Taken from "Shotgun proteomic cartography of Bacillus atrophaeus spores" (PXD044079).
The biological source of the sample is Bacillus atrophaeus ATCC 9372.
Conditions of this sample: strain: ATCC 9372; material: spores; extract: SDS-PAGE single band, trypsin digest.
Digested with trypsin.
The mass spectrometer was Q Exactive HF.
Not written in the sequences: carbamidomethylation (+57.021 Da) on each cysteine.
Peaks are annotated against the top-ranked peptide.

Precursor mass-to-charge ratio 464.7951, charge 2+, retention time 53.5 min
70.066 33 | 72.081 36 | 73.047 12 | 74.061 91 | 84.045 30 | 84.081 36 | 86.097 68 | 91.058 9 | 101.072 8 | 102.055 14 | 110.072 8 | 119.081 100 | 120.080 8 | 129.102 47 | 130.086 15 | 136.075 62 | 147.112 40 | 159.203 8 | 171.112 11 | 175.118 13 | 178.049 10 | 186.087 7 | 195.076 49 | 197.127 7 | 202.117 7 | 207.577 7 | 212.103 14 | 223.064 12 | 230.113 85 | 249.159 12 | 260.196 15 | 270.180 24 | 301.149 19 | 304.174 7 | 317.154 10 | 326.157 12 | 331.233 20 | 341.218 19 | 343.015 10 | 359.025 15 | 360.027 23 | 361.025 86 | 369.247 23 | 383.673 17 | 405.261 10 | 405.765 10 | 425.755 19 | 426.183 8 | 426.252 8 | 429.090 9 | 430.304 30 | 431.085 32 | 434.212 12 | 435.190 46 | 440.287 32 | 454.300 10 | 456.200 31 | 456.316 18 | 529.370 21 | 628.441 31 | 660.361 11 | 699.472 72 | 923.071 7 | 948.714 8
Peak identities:
72.08 immonium V
74.06 a(1)
84.05 immonium Q-17
84.08 immonium K-17
86.10 immonium L/I
101.07 immonium Q
129.10 y(1)-18
130.09 y(1)-17
147.11 y(1)
202.12 a(2)
212.10 b(2)-18
230.11 b(2)
260.20 y(2)
270.18 internal AVV
301.15 b(3)
331.23 y(3)
369.25 internal AVVV
430.30 y(4)
529.37 y(5)
628.44 y(6)
699.47 y(7)
Peptide call: TQAVVVAIK - 99%
PTMs: none
Molecular formula: C42H77N11O12
Calculated monoisotopic mass: 927.5753 Da
Source protein: Two-component response regulator (BATR1942_15640, A0ABM5M1N6)
Residues: 214-222
Species: Bacillus atrophaeus
Neutral mass: 927.576 Da
Stretches of unproven order: T1-Q2